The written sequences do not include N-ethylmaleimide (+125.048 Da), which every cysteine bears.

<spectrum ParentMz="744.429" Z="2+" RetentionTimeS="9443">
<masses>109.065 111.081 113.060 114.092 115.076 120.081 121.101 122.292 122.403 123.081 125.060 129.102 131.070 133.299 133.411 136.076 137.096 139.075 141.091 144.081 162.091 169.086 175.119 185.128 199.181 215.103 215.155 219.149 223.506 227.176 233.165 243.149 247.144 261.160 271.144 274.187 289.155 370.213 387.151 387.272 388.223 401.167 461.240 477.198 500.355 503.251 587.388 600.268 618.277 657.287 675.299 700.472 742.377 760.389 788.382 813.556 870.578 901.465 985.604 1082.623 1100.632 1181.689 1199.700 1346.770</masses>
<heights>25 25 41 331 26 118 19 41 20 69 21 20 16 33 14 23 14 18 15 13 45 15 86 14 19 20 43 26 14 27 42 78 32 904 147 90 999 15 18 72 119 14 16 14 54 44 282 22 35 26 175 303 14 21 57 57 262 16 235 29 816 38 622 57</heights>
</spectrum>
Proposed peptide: [Acetyl]-VFVDDGLISLIVR (confidence 75%) or other (confidence 25%)
Annotation: [(175.119, "y1"), (274.187, "y2"), (387.272, "y3"), (500.355, "y4"), (587.388, "y5"), (700.472, "y6"), (813.556, "y7"), (870.578, "y8"), (985.604, "y9"), (1100.632, "y10"), (1199.700, "y11"), (1346.770, "y12"), (289.155, "b2"), (388.223, "b3"), (503.251, "b4"), (618.277, "b5"), (675.299, "b6"), (788.382, "b7"), (901.465, "b8"), (1082.623, "y10-18"), (1181.689, "y11-18"), (271.144, "b2-18"), (370.213, "b3-18"), (600.268, "b5-18"), (657.287, "b6-18"), (114.092, "a1"), (261.160, "a2"), (760.389, "a7"), (199.181, "internal LI-28"), (215.103, "internal VD"), (219.149, "internal FV-28"), (227.176, "internal LI"), (247.144, "internal FV"), (387.151, "internal VDDG"), (401.167, "internal DDGL"), (477.198, "internal FVDD"), (120.081, "F immonium")]

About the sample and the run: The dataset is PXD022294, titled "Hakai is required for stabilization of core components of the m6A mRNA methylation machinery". Organism: Drosophila melanogaster. Sample conditions: strain: S2R+; material: cells; silac mix: Hakai knockdown (heavy) vs lacZ control knockdown (light), forward. Proteins were cut into peptides with trypsin. The instrument in this experiment was Q Exactive Plus; ions were fragmented by HCD.